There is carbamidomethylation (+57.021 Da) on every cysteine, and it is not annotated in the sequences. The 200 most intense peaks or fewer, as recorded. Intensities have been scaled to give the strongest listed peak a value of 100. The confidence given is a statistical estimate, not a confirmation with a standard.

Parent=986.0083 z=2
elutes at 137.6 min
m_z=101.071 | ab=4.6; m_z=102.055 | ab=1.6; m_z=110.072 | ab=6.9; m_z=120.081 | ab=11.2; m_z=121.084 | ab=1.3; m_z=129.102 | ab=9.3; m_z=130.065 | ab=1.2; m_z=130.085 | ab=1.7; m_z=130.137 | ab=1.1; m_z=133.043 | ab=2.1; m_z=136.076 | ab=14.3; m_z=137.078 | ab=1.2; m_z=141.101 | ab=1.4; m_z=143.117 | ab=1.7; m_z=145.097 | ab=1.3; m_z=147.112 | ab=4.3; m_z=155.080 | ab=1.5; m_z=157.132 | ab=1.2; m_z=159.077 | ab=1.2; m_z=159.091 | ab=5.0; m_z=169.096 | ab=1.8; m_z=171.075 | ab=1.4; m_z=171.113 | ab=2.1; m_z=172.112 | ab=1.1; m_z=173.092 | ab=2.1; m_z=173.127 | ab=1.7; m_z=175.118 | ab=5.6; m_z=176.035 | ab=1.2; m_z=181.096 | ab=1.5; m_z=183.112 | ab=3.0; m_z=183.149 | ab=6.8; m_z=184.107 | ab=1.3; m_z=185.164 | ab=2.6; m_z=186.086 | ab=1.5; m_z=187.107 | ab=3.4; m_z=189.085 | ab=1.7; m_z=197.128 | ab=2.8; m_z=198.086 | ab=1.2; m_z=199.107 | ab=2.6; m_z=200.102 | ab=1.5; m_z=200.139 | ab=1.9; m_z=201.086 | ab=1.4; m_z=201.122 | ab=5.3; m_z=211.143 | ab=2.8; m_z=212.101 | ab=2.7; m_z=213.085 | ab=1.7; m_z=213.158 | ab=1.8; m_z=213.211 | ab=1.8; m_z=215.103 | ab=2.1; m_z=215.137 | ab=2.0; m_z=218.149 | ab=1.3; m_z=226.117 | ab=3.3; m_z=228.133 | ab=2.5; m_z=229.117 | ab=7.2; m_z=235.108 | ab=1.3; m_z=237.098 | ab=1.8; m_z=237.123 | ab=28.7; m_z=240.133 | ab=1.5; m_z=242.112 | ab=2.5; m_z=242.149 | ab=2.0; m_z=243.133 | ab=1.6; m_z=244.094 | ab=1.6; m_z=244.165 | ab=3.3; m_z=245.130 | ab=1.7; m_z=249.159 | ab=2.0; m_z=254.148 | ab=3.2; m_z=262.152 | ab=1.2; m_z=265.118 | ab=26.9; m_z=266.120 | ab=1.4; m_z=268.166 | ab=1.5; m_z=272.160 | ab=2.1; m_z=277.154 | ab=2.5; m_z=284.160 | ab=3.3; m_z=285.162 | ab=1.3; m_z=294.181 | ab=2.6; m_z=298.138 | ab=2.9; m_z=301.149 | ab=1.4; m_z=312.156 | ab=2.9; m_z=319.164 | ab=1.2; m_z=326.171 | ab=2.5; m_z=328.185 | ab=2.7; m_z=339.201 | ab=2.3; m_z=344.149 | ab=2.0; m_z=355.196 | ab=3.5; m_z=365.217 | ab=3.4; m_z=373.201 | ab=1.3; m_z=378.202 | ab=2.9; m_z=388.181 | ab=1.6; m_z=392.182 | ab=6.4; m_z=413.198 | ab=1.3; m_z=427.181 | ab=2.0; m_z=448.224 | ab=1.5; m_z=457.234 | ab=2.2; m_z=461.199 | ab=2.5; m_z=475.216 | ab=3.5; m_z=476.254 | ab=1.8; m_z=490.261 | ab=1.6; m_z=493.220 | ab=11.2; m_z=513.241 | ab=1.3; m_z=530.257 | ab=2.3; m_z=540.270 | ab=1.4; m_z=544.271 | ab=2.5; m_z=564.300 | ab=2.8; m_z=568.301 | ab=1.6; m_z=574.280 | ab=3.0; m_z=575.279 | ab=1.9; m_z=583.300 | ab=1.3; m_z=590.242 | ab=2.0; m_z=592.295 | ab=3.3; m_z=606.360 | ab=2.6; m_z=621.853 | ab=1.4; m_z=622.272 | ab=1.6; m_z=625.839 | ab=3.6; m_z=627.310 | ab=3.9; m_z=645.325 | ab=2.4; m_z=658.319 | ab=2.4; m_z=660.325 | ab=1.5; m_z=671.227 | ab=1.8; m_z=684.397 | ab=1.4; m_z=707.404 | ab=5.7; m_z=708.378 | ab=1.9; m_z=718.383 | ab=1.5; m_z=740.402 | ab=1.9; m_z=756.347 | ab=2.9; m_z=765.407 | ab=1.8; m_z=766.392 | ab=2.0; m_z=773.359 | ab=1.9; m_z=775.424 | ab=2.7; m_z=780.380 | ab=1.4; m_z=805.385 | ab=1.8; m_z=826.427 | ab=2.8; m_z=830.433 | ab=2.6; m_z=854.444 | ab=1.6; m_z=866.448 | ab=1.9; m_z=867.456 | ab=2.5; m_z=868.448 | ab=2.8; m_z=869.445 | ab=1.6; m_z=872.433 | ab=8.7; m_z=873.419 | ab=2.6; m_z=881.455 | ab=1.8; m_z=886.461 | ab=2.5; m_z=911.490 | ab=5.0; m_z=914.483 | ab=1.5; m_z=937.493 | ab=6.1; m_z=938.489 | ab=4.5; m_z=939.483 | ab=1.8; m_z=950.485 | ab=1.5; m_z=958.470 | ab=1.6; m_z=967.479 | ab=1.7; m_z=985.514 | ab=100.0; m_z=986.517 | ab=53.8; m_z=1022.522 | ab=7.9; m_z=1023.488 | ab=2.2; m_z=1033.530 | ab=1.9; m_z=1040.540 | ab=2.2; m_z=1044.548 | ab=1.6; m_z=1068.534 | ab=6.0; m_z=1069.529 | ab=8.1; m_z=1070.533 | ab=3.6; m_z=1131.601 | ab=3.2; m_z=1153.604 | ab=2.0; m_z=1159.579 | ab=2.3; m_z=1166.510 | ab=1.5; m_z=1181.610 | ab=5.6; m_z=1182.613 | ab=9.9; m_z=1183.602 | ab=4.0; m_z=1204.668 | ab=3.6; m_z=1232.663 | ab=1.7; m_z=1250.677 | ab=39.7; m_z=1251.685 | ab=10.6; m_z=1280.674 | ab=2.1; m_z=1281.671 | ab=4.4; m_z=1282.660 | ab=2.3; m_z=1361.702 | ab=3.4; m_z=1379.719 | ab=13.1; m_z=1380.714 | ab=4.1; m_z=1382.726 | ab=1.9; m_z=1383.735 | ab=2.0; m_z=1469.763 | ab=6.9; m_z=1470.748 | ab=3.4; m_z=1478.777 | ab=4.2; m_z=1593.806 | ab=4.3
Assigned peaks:
- 101.071: Imm-Q
- 102.055: Imm-E
- 120.081: Imm-F
- 121.084: Imm-F isotope
- 129.102: y1-H2O
- 130.085: y1-NH3
- 136.076: Imm-Y
- 137.078: Imm-Y isotope
- 147.112: y1
- 183.149: PI-CO internal
- 187.107: DV-CO internal
- 197.128: TL-H2O internal
- 200.139: y2-H2O
- 201.122: y2-NH3
- 211.143: PI internal
- 215.103: DV internal
- 215.137: TL internal
- 218.149: y2
- 229.117: LD internal
- 237.123: a2
- 242.149: LQ internal
- 243.133: IT[+27.9949] internal
- 249.159: YL-CO internal
- 265.118: b2
- 266.120: b2 isotope
- 277.154: YL internal
- 326.171: VEP internal
- 328.185: LDV internal
- 365.217: y3
- 378.202: b3
- 392.182: YLD internal
- 475.216: b4-H2O
- 476.254: y4-NH3
- 490.261: FTLQ internal
- 493.220: b4
- 544.271: PIT[+27.9949]GF internal
- 564.300: a5
- 568.301: y10-H2O++
- 574.280: b5-H2O
- 575.279: b5-H2O isotope
- 592.295: b5
- 606.360: y5
- 625.839: y11++
- 645.325: PIT[+27.9949]GFT internal
- 707.404: y6
- 911.490: y8
- 1022.522: y9-H2O
- 1040.540: y9
- 1153.604: y10
- 1232.663: y11-H2O
- 1250.677: y11
- 1251.685: y11 isotope
- 1361.702: y12-H2O
- 1379.719: y12
- 1380.714: y12 isotope
- 1478.777: y13
- 1593.806: y14
Putative peptide: TYLDVEPIT[+27.9949]GFTLQFAK
Conf.: 0.90
Molecular formula: C93H139N19O28
Monoisotopic mass: 1970.0037 Da
Explained intensity: 41%
Backbone bonds with an ion: 13 of 16
Protein match: Platelet glycoprotein 4 (Cd36, Q08857)
Taxon: Mus musculus
Stretches of unproven order: T1-Y2, G10-F11, L13-Q14

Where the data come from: The sample was taken from Mus musculus. The sample: genotype: wild type; material: heart; extract: integral membrane fraction (carbonate-extracted); time: adult. The peptides result from digestion with trypsin.